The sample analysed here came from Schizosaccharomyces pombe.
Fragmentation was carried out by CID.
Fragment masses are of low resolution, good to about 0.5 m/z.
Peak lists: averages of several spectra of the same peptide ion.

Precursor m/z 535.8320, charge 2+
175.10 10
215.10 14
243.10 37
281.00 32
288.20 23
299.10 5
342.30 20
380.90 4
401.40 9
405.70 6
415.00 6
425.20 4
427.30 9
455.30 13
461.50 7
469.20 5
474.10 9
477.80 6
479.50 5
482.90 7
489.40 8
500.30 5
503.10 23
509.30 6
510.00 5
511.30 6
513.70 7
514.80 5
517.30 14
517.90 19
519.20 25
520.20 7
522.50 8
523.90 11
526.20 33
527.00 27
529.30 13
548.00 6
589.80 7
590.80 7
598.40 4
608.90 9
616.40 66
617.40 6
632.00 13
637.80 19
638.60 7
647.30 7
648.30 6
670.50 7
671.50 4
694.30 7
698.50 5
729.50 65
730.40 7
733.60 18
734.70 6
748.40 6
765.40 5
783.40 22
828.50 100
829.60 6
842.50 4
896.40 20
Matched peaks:
828.50 y7
616.40 y5
729.50 y6
243.10 b2
288.20 y2
783.40 b7
896.40 b8
342.30 b3
215.10 a2
529.30 y4
455.30 b4
175.10 y1
401.40 y3
427.30 a4
670.50 b6
730.40 y6 13C
617.40 y5 13C
829.60 y7 13C
511.30 y4-H2O
765.40 b7-H2O
598.40 y5-H2O
Potential peptides:
* LEVLSQLLR (prob. 99%)
Molecular formula: C48H87N13O14; Share of listed intensity explained: 52%; Bond coverage: 7 of 8; Source protein: UPF0588 membrane protein C20F10.02c (SPBC20F10.02c, O42972); Protein positions: 44-52; Residues whose order the peaks leave open: L1-E2